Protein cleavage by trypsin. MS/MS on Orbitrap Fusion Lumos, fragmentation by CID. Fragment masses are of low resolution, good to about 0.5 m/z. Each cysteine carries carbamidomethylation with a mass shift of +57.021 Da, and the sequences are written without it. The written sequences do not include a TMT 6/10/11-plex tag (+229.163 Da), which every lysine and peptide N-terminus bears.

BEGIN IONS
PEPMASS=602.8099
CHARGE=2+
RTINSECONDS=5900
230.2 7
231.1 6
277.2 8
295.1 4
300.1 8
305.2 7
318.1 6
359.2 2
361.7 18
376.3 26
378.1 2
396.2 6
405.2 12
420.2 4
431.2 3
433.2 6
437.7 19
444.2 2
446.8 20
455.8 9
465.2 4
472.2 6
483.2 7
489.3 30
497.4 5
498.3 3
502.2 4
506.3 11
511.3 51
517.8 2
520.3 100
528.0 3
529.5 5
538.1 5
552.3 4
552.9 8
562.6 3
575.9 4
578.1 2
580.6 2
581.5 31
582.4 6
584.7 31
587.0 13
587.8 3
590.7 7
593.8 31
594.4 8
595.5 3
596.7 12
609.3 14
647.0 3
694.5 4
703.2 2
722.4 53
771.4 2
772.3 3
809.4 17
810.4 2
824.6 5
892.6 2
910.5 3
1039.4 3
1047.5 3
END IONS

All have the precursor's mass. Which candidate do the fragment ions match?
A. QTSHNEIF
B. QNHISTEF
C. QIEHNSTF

Candidate B.

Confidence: 99%
Labelled peaks:
mz,ion
277.2,y2-H2O
295.1,y2
361.7,b4^2
378.1,y3-H2O
396.2,y3
405.2,b5^2
444.2,a2
455.8,b6^2
465.2,y4-H2O
472.2,b2
483.2,y4
520.3,b7^2
581.5,a3
593.8,precursor-H2O^2
609.3,b3
722.4,b4
809.4,b5
810.4,b5 13C
892.6,b6-H2O
910.5,b6
1039.4,b7